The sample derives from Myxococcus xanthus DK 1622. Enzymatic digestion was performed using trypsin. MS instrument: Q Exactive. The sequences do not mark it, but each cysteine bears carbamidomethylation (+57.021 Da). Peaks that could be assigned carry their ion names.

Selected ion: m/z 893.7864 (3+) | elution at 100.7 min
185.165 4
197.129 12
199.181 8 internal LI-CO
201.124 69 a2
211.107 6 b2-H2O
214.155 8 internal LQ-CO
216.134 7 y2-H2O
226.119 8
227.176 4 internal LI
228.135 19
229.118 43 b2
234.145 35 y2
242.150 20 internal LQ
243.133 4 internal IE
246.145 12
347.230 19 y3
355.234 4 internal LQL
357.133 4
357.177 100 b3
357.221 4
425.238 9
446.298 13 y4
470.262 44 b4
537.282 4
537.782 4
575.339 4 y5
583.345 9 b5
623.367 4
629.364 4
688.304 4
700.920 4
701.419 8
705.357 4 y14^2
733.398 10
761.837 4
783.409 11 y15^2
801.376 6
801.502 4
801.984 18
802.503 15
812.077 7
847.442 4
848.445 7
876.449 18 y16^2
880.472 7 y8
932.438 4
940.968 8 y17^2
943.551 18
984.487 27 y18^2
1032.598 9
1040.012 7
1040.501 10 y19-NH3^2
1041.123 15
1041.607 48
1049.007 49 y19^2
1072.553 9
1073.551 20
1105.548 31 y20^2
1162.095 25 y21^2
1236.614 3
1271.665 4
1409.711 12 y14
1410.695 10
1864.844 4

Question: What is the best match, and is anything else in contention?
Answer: DLQLIESEWRPGGGNFSFAEVISK
Match confidence: firm, 99%

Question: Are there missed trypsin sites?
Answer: No missed cleavages.